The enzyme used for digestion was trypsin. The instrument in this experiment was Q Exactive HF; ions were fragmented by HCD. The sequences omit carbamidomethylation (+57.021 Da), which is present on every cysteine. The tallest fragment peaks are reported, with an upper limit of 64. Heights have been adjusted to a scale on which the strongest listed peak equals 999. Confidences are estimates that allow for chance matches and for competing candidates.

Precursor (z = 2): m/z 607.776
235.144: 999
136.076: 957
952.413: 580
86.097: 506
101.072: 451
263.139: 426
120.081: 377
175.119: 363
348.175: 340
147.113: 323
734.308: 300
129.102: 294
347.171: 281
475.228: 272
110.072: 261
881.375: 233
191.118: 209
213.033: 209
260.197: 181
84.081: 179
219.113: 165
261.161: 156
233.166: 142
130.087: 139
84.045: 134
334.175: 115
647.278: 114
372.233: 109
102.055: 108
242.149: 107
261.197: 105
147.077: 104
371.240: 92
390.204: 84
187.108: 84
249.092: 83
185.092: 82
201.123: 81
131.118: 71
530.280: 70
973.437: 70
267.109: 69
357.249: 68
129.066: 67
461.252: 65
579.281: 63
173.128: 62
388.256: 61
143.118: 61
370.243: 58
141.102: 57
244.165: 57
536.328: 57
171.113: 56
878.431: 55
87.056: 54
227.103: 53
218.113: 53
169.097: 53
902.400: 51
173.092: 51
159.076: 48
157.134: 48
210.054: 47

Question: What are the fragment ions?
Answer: 175.119 y1 +R, 347.171 y3 +GD, 475.228 y4 +Q, 647.278 y6 +GD, 734.308 y7 +S, 881.375 y8 +F, 952.413 y9 +A, 263.139 b2 +YV, 334.175 b3 +A, 235.144 a2, 143.118 internal VA-28, 171.113 internal VA, 191.118 internal AF-28, 219.113 internal AF, 84.045 immonium Q-17, 101.072 immonium Q, 120.081 immonium F, 136.076 immonium Y

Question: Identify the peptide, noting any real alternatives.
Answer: YVAFSGDQGDR (confident)

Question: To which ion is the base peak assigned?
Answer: Peak m/z 235.144 -> a2: the first 2 residues (YV), charge 1+, minus CO.

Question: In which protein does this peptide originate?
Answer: Heat shock 70 kDa protein C (hsp-3, P27420, Caenorhabditis elegans), residues 70 to 80.

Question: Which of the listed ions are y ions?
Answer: y1, y3, y4, y6, y7, y8 and y9.

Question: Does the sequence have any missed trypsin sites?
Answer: None.